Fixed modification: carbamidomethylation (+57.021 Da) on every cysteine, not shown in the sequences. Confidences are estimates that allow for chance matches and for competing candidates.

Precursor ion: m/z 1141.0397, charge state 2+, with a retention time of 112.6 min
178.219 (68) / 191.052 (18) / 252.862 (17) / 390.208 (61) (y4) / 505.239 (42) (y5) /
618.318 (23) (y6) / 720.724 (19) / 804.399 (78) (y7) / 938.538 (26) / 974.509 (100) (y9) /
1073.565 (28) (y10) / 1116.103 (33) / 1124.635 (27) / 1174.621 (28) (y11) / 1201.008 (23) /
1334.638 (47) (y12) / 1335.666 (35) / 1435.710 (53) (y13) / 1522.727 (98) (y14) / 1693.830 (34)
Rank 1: VASEDSGLSTCTVGLWIDAGSR
Confidence: probable, 90%
Formula: C95H153N27O36S
Mass error: -1.9 ppm
Cleavages seen: 10 of 21
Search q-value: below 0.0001
From protein: Mitochondrial-processing peptidase subunit beta (PMPCB, O75439)
Protein positions: 69-90
Observed mass: 2280.065 Da
Order taken from the database: V1-L8, G14-L15, A19-R22

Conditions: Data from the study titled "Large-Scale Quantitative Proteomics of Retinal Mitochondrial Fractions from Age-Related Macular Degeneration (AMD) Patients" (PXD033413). The material is from Homo sapiens. Recorded for this sample: material: retinal pigment epithelium, organelle-enriched fraction; clinical group: early AMD (Minnesota Grading System stage 2). Digestion enzyme: trypsin. Instrument | Orbitrap Fusion Lumos.